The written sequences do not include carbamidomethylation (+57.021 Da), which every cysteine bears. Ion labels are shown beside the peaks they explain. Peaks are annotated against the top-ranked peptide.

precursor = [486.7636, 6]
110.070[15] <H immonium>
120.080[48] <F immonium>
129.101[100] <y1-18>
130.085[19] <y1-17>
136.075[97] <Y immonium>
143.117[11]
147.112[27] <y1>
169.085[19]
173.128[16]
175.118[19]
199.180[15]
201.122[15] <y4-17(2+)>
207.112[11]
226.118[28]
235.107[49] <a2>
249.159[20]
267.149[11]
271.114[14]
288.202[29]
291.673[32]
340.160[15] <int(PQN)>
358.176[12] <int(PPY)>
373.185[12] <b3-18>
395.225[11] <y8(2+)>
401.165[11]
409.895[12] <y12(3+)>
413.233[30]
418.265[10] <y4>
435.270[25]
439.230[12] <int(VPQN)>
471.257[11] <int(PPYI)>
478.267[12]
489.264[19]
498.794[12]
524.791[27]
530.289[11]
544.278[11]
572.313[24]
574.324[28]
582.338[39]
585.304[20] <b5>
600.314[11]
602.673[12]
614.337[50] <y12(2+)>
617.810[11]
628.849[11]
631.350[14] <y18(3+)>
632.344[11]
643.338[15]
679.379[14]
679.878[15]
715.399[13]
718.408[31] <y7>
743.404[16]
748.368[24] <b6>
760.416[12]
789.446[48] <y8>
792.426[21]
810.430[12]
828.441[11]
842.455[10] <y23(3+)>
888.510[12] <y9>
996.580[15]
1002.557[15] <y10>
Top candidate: DFKPPYIYSHVNKVPQNVAGDKTAVK
ID confidence: highly likely, 90%
Chemical formula: C134H207N35O38; Calculated monoisotopic mass: 2914.5341 Da; Intensity explained: 51%; Backbone bonds with an ion: 11 of 25; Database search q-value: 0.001; Source protein: SWI/SNF global transcription activator complex subunit SWP82 (SWP82, P43554); Protein positions: 561-586; Measured neutral mass: 2914.538 Da

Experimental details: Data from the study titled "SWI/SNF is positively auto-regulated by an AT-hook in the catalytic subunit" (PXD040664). Biological source: Saccharomyces cerevisiae. Sample conditions: material: purified SWI/SNF complex bound to nucleosomes; treatment: BS3 crosslinking; dose: 115 uM BS3; time: 2 h crosslinking. The protein sample was treated with trypsin for digestion. Acquired on LTQ Orbitrap Elite with HCD.